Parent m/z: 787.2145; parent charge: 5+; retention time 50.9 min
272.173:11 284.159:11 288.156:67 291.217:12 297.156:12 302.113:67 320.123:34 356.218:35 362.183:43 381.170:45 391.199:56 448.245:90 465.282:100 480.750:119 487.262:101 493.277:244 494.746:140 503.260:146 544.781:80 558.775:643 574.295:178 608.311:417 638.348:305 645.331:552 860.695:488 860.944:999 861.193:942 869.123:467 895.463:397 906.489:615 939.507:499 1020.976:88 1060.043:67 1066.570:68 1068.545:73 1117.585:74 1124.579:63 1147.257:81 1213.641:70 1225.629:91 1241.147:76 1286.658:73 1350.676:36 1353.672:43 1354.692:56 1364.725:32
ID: LIEHPSSSHQVLSEIRPQAIEQVQTQTHIASGPASR (high, 90%)
Modifications: none
Monoisotopic mass: 3931.0300 Da
Error: +1.5 ppm
Cleavages seen: 13 of 35
Protein: AT-rich interactive domain-containing protein 2 (Arid2, E9Q7E2)
Observed mass: 3931.036 Da
Annotation: 487.262 (y5); 574.295 (y6); 645.331 (y7); 895.463 (y9); 448.245 (y9^2); 1124.579 (y11); 1225.629 (y12); 1353.672 (y13); 1060.043 (y20^2); 906.489 (y25^3); 939.507 (y26^3); 1147.257 (y32^3); 356.218 (b3); 493.277 (b4); 494.746 (b9^2); 558.775 (b10^2); 608.311 (b11^2); 465.282 (a4); 297.156 (int. PQA)

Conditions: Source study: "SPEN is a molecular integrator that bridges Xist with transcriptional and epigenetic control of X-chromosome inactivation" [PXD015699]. Biological source: Mus musculus. Nuclear extracts from 50 million cells, sonication and Benzonase digestion, overnight GFP-trap magnetic agarose immunoprecipitation, five washes. The sample: material: nuclear extract; extract: GFP-trap immunoprecipitate. Proteins were subjected to digestion with trypsin. Acquisition details: instrument Q Exactive HF-X, fragmentation HCD.